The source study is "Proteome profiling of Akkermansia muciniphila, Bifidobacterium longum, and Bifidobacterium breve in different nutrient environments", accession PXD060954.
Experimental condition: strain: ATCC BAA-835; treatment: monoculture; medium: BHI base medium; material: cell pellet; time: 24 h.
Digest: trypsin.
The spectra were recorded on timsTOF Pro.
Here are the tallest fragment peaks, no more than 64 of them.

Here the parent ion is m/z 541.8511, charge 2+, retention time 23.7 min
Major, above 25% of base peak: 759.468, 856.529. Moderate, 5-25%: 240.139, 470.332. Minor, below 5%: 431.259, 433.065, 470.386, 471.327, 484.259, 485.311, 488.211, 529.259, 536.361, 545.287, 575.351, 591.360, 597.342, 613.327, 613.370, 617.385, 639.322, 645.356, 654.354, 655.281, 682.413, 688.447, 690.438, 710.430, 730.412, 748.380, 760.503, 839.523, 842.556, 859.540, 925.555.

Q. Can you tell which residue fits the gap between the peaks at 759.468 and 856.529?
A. Spacing 97.061 -> proline (P), residue mass 97.053.

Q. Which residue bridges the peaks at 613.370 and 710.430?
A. The two peaks differ by 97.060; this matches proline (P), residue mass 97.053.

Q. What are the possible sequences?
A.
  ILPAAFPLLK [99%]

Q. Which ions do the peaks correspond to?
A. 470.332 = y4, 484.259 = PAAFP internal, 485.311 = y9++, 597.342 = PAAFPL internal, 613.370 = b6, 688.447 = y6, 710.430 = b7, 759.468 = y7, 856.529 = y8

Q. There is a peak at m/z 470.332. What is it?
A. The ion at m/z 470.332 is y4, corresponding to the last 4 residues (PLLK), charge 1+.

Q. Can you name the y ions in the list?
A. y4, y6, y7, y8 and y9.

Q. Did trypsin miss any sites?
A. There are none.